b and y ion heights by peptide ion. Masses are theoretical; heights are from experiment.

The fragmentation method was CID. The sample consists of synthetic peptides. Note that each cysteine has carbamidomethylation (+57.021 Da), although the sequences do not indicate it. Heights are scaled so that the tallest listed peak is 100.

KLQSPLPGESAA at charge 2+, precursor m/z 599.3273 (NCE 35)
242.186 1 b2
248.124 3 y3
334.211 1 b6 2+
370.245 10 b3
377.167 1 y4
411.248 1 b8 2+
434.188 1 y5
457.277 10 b4
475.769 2 b9 2+
519.285 9 b10 2+
531.241 93 y6
554.803 41 b11 2+
644.325 1 y7
667.414 100 b6
741.378 10 y8
764.466 2 b7
821.488 1 b8
828.410 19 y9
950.531 15 b9
956.468 2 y10
1037.563 6 b10
1069.552 1 y11
1108.600 1 b11

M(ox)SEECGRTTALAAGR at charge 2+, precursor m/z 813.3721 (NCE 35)
232.140 2 y2
303.178 10 y3
330.195 1 y7 2+
364.117 3 b3
374.215 17 y4
433.660 1 b7 2+
484.184 1 b8 2+
487.281 13 y10 2+
487.299 13 y5
493.160 1 b4
558.336 24 y6
567.296 100 y11 2+
626.768 3 b11 2+
631.817 100 y12 2+
653.191 5 b5
659.383 15 y7
662.287 6 b12 2+
696.338 14 y13 2+
697.806 4 b13 2+
726.316 3 b14 2+
739.854 18 y14 2+
760.431 49 y8
866.313 8 b7
916.532 1 y9
967.361 2 b8
973.554 1 y10
1068.408 3 b9
1139.446 6 b10
1252.530 13 b11
1262.627 1 y12
1323.567 9 b12
1394.604 5 b13
1451.625 11 b14
1478.702 1 y14

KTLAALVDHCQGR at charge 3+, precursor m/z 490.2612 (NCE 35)
172.121 1 b3 2+
175.119 3 y1
230.150 2 b2
232.140 1 y2
243.158 1 b5 2+
299.700 1 b6 2+
329.148 13 y5 2+
343.234 1 b3
349.234 1 b7 2+
360.199 2 y3
386.661 4 y6 2+
414.271 2 b4
436.196 3 y7 2+
475.277 7 b9 2+
492.738 1 y8 2+
520.230 7 y4
528.256 7 y9 2+
555.292 1 b10 2+
563.775 12 y10 2+
598.392 2 b6
619.322 2 b11 2+
620.317 35 y11 2+
657.289 4 y5
670.841 100 y12 2+
697.461 2 b7
772.315 4 y6
812.488 2 b8
871.384 2 y7
949.547 1 b9
984.468 1 y8
1055.505 1 y9
1109.577 1 b10
1126.542 1 y10

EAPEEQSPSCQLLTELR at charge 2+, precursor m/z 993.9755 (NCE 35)
288.203 12 y2
298.140 6 b3
417.246 33 y3
427.182 6 b4
518.293 65 y4
556.225 8 b5
560.295 2 y9 2+
631.377 49 y5
652.337 10 y11 2+
684.284 30 b6
716.367 6 y12 2+
744.461 32 y6
771.316 38 b7
780.888 13 y13 2+
845.409 17 y14 2+
868.368 2 b8
872.520 20 y7
893.936 42 y15 2+
929.454 12 y16 2+
955.400 10 b9
1032.551 7 y8
1119.583 10 y9
1216.635 100 y10
1243.490 1 b11
1303.667 66 y11
1356.574 3 b12
1431.726 7 y12
1469.658 7 b13
1560.769 1 y13
1689.811 2 y14
1699.748 2 b15
1812.832 1 b16

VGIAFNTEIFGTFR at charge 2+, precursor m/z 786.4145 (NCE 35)
270.181 7 b3
322.187 14 y2
341.218 15 b4
423.235 12 y3
435.229 5 y7 2+
480.257 60 y4
488.287 17 b5
542.775 5 y9 2+
602.330 13 b6
616.309 8 y10 2+
627.325 100 y5
703.377 8 b7
708.370 21 y12 2+
736.880 23 y13 2+
740.409 70 y6
832.420 15 b8
869.452 40 y7
945.504 24 b9
970.499 61 y8
1084.542 98 y9
1092.572 21 b10
1149.594 7 b11
1231.611 79 y10
1250.642 8 b12
1302.648 33 y11
1397.710 17 b13

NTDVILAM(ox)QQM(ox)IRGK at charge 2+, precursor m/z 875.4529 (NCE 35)
331.125 33 b3
360.235 35 y3
430.193 49 b4
473.319 28 y4
512.257 8 y8 2+
543.277 57 b5
547.776 21 y9 2+
604.318 25 y10 2+
620.355 41 y5
656.361 34 b6
660.860 28 y11 2+
710.394 94 y12 2+
727.398 18 b7
748.413 46 y6
767.908 33 y13 2+
773.889 35 b13 2+
802.400 76 b14 2+
818.431 36 y14 2+
1002.492 19 b9
1023.507 65 y8
1094.545 100 y9
1130.551 13 b10
1207.629 77 y10
1277.586 29 b11
1320.713 47 y11
1390.671 12 b12
1419.781 9 y12
1534.808 14 y13
1546.772 13 b13
1603.793 6 b14

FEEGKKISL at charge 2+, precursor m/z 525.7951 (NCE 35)
219.134 30 y2
230.660 1 y4 2+
277.118 77 b2
296.142 1 b5 2+
323.218 3 y6 2+
332.218 3 y3
360.190 1 b6 2+
387.740 47 y7 2+
406.161 16 b3
416.732 15 b7 2+
452.261 36 y8 2+
460.248 63 b8 2+
460.313 63 y4
463.182 4 b4
588.408 8 y5
591.277 7 b5
645.429 60 y6
719.372 16 b6
774.472 100 y7
832.456 46 b7
903.515 7 y8
919.488 4 b8

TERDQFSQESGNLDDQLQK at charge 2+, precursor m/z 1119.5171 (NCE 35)
387.199 4 b3
388.255 9 y3
502.226 32 b4
515.762 1 y9 2+
516.314 36 y4
559.278 1 y10 2+
561.247 1 b9 2+
623.799 1 y11 2+
630.284 12 b5
631.341 58 y5
633.273 1 b11 2+
690.295 1 b12 2+
731.344 2 y13 2+
746.368 16 y6
777.353 28 b6
804.350 1 b14 2+
859.452 14 y7
861.864 3 b15 2+
864.385 16 b7
925.893 5 b16 2+
926.421 2 y16 2+
973.495 19 y8
982.435 14 b17 2+
992.443 39 b8
1004.472 47 y17 2+
1030.516 21 y9
1117.548 1 y10
1121.486 6 b9
1208.518 22 b10
1246.591 15 y11
1265.539 13 b11
1374.650 4 y12
1379.582 25 b12
1461.682 21 y13
1492.666 32 b13
1607.693 93 b14
1608.750 52 y14
1722.720 100 b15
1736.809 17 y15
1850.779 15 b16
1851.836 13 y16
1963.863 26 b17

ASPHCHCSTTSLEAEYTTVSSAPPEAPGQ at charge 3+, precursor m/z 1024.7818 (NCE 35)
301.151 9 y3
372.188 7 y4
393.188 1 b4
501.230 1 y5
553.219 1 b5
570.221 1 b10 2+
598.283 4 y6
670.280 3 b12 2+
695.336 100 y7
734.801 5 b13 2+
766.373 8 y8
770.319 4 b14 2+
834.841 12 b15 2+
850.308 1 b7
853.405 4 y9
916.372 13 b16 2+
937.340 1 b8
940.437 19 y10
966.896 13 b17 2+
1017.420 1 b18 2+
1039.505 2 y11
1110.470 15 b20 2+
1140.553 4 y12
1226.468 1 b11
1241.601 3 y13
1260.563 1 y24 2+
1286.558 1 b24 2+
1339.552 1 b12
1340.579 1 y25 2+
1404.664 4 y14
1435.124 1 b27 2+
1457.635 1 y27 2+
1468.594 1 b13
1533.707 1 y15
1539.631 1 b14
1604.744 2 y16
1668.674 1 b15
1733.786 1 y17
1932.785 1 b17
1933.903 1 y19

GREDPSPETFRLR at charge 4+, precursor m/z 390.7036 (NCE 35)
144.605 1 y2 2+
172.090 1 b3 2+
175.119 1 y1
214.130 1 b2
229.603 1 b4 2+
274.492 1 y6 3+
278.130 2 b5 2+
288.203 1 y2
296.190 1 y4 2+
306.843 18 y7 3+
321.646 54 b6 2+
335.854 1 y8 3+
343.172 1 b3
368.205 4 y9 3+
370.172 1 b7 2+
406.547 1 y10 3+
411.235 4 y6 2+
434.693 1 b8 2+
444.304 1 y3
449.561 1 y11 3+
458.199 8 b4
459.761 100 y7 2+
462.565 1 b12 3+
485.217 1 b9 2+
501.595 1 y12 3+
503.277 2 y8 2+
551.804 2 y9 2+
555.252 1 b5
591.373 1 y4
609.317 1 y10 2+
636.802 1 b11 2+
642.284 4 b6
692.420 1 y5
693.344 1 b12 2+
821.463 1 y6
918.516 1 y7

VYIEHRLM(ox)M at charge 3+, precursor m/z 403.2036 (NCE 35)
150.058 4 y1
263.139 16 b2
297.094 3 y2
321.666 1 b5 2+
352.173 7 y5 2+
376.223 5 b3
410.178 1 y3
416.694 3 y6 2+
456.259 5 b7 2+
473.236 100 y7 2+
505.266 1 b4
529.776 4 b8 2+
554.768 87 y8 2+
566.279 2 y4
642.325 1 b5
703.338 1 y5
798.426 1 b6
832.380 1 y6
911.510 1 b7

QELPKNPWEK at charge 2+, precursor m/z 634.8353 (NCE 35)
258.108 17 b2
276.155 5 y2
337.169 1 y5 2+
371.193 27 b3
401.216 2 y6 2+
449.743 43 y7 2+
462.235 3 y3
468.245 2 b4
497.261 3 b8 2+
506.285 27 y8 2+
559.287 29 y4
561.783 16 b9 2+
570.806 7 y9 2+
596.340 3 b5
673.330 15 y5
710.383 3 b6
801.425 5 y6
807.436 1 b7
898.478 100 y7
993.515 5 b8
1011.562 30 y8
1122.558 14 b9
1140.605 2 y9

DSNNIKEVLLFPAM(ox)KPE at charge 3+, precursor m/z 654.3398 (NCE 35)
187.108 1 y3 2+
203.066 1 b2
245.113 3 y2
296.144 1 y5 2+
317.109 1 b3
336.669 1 b6 2+
344.670 30 y6 2+
373.208 2 y3
401.190 1 b7 2+
418.205 21 y7 2+
431.152 1 b4
450.725 2 b8 2+
474.747 3 y8 2+
507.267 10 b9 2+
520.244 3 y4
531.289 2 y9 2+
544.236 9 b5
563.809 42 b10 2+
580.823 14 y10 2+
591.281 7 y5
637.343 88 b11 2+
645.344 10 y11 2+
672.331 1 b6
685.869 3 b12 2+
688.333 100 y6
709.392 1 y12 2+
721.388 2 b13 2+
794.906 2 b14 2+
801.374 1 b7
822.955 1 y14 2+
835.402 19 y7
858.953 10 b15 2+
900.442 2 b8
907.479 13 b16 2+
923.493 1 y16 2+
948.486 2 y8
1013.526 7 b9
1061.570 1 y9
1126.610 12 b10
1160.638 3 y10
1273.679 8 b11
1370.731 1 b12
1441.769 1 b13

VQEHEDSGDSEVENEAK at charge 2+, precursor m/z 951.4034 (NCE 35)
347.193 6 y3
461.235 20 y4
494.236 24 b4
539.238 4 y10 2+
590.278 17 y5
623.278 27 b5
640.268 5 y12 2+
689.346 23 y6
738.305 37 b6
773.319 91 y14 2+
818.389 43 y7
825.337 20 b7
878.351 9 b16 2+
882.359 9 b8
901.869 18 y16 2+
905.421 100 y8
997.386 76 b9
1020.448 12 y9
1077.469 39 y10
1084.418 6 b10
1164.501 53 y11
1213.460 19 b11
1279.528 75 y12
1312.529 49 b12
1408.571 45 y13
1441.571 14 b13
1545.630 20 y14
1555.614 6 b14
1674.672 8 y15
1684.657 10 b15